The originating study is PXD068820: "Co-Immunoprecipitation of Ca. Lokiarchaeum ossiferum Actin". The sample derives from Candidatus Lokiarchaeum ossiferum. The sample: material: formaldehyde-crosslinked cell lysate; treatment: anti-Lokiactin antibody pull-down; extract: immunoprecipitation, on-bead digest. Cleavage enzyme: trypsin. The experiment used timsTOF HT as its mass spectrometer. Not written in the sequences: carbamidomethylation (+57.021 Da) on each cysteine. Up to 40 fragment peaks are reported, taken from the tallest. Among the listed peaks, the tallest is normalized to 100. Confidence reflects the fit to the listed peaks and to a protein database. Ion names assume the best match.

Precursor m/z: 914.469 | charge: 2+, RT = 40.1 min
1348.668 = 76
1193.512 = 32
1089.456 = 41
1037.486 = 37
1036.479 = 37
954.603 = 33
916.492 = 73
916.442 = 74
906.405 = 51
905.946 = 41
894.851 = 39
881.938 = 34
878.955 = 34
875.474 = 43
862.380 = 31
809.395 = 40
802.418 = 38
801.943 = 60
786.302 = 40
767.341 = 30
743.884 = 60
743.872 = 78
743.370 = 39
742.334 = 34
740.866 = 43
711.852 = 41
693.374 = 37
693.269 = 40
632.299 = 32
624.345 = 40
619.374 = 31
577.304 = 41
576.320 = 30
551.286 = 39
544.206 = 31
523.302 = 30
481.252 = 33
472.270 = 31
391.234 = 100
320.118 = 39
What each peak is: y3 +PFK = 391.234; y10 = 1036.479; y14 = 1348.668; y15²⁺ +H = 743.370; b6 = 551.286; b8 +AA = 693.374; b10-H2O = 875.474; precursor-NH3²⁺ = 905.946; y10 isotope = 1037.486
Candidate: GTLAHAAAVTGDTVGDPFK (confidence 90%)
Elemental formula: C80H126N22O27; Calculated mass: 1826.9163 Da; Cleavages seen: 6 of 18; From protein: K(+)-insensitive pyrophosphate-energized proton pump (hppA, A0ABY6HLR5); Protein positions: 659-677; Taxon: Candidatus Lokiarchaeum; Precursor neutral mass: 1826.923 Da; Residues the ladder does not order: G1-A4, T10-D16, P17-K19